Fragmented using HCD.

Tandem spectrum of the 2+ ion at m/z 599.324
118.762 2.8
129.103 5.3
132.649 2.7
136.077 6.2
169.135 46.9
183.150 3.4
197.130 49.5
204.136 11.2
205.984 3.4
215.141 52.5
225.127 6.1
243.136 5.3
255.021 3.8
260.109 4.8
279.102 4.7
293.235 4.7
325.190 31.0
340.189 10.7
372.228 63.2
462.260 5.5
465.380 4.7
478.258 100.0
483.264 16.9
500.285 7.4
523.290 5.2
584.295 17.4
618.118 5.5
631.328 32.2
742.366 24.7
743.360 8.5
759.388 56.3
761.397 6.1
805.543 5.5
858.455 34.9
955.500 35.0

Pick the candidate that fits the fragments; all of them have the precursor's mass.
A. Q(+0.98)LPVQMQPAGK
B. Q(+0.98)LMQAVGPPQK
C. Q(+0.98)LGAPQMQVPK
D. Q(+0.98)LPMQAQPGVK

Choose A, Q(+0.98)LPVQMQPAGK. Match counts for b and y ions: 10 for A, 4 for B, 3 for C and 5 for D.

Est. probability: 99%
Labelled peaks:
129.10 y1-H2O
169.14 internal PV-CO
197.13 internal PV
204.14 y2
215.14 a2
225.13 b2-H2O
243.14 b2
260.11 internal QM
325.19 internal PVQ
340.19 b3
372.23 y4
478.26 y9++
483.26 y5-NH3
500.29 y5
584.30 internal PVQMQ
631.33 y6
742.37 y7-NH3
759.39 y7
858.46 y8
955.50 y9